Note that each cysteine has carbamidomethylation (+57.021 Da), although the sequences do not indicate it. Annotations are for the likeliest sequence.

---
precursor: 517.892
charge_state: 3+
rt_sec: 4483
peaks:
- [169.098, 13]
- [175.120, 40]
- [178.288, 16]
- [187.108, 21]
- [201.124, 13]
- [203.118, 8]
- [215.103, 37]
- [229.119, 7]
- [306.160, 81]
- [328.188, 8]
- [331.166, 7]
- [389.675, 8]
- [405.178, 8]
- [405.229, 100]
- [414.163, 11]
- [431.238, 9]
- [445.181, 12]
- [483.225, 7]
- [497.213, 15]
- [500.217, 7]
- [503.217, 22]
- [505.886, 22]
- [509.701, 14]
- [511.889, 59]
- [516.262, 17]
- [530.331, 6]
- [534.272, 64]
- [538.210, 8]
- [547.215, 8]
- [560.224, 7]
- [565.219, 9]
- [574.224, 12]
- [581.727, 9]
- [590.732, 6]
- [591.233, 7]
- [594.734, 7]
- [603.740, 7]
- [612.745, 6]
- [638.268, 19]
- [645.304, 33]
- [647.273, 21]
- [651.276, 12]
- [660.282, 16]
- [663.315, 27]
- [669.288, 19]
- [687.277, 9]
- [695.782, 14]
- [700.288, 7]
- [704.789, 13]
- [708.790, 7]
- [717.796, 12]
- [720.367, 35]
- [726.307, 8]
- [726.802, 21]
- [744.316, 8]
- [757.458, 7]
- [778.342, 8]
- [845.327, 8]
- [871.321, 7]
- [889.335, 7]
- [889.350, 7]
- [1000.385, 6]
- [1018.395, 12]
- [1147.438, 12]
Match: no peptide assigned

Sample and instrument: The sample is from Escherichia coli. Sample details: fraction: peptide SEC fraction 10. The protease here was trypsin. Instrument: Orbitrap Fusion Lumos; fragmentation: HCD.